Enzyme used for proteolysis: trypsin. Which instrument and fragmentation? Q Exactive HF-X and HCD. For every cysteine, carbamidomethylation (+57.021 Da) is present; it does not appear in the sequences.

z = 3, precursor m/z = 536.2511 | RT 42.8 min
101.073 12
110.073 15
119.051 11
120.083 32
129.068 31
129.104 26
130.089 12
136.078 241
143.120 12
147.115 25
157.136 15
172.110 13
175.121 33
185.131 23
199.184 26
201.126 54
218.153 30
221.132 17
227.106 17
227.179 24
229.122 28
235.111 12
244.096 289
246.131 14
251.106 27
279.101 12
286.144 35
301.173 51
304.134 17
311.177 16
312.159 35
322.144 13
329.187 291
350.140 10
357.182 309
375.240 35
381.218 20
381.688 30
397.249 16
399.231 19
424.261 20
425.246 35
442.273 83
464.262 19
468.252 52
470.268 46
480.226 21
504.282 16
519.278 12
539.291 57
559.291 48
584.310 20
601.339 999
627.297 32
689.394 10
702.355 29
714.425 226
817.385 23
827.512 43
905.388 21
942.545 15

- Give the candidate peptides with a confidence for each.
  LNHDFYDYASYAK (very strong)

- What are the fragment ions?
  147.12,y1
218.15,y2
381.22,y3
468.25,y4
539.29,y5
702.36,y6
817.39,y7
480.23,b4
627.30,b5
905.39,b7
129.10,y1-H2O
130.09,y1-NH3
201.13,y2-NH3
110.07,H immonium
120.08,F immonium
136.08,Y immonium
Another precursor seems to contribute: AGDIIPEVTR (2+, m/z 535.80): b2 129.07, y1 175.12, b3 244.10, b4 357.18, y3 375.24, b5 470.27, y4 504.28, y5 601.34, y6 714.43, y7 827.51, y8 942.55